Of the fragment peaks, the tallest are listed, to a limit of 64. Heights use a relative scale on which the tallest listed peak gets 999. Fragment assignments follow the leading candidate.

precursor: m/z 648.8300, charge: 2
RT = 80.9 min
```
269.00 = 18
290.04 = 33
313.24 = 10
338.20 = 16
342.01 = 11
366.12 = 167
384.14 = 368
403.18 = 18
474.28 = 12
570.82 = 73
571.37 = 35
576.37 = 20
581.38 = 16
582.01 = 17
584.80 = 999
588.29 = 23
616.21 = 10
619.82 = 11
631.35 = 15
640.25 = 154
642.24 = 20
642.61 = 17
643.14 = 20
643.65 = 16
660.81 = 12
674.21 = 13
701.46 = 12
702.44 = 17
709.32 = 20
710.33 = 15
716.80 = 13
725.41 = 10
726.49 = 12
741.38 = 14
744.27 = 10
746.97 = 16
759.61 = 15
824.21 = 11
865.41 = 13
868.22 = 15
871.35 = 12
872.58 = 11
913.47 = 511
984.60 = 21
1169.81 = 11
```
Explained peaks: {"y2 +DR": 290.04, "y5 +NAL": 588.29, "y8 +PDL": 913.47, "y9 +A": 984.60, "y11++ +PS": 584.80, "b5": 384.14, "b8 +PDL": 709.32, "y5-NH3": 571.37, "b5-H2O": 366.12}
Rank 1: GAPSAPDLNALDR (very strong)
Monoisotopic mass: 1295.6470 Da | Bonds covered: 5 of 12 | Protein: Beta-lactamase domain protein (dsmv_1269, S7VFL1) | Protein positions: 365-377 | Organism: Desulfococcus multivorans | Neutral mass: 1295.645 Da

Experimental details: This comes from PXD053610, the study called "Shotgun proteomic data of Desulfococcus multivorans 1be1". The material is from Desulfococcus multivorans DSM 2059. Recorded for this sample: strain: 1be1 (DSM 2059); material: cells; extract: whole-cell lysate, tryptic digest (soluble proteins, shotgun). The protein sample was treated with trypsin for digestion. Acquisition was done on Bruker Daltonics amaZon series. Fragment m/z values are accurate only to about 0.5.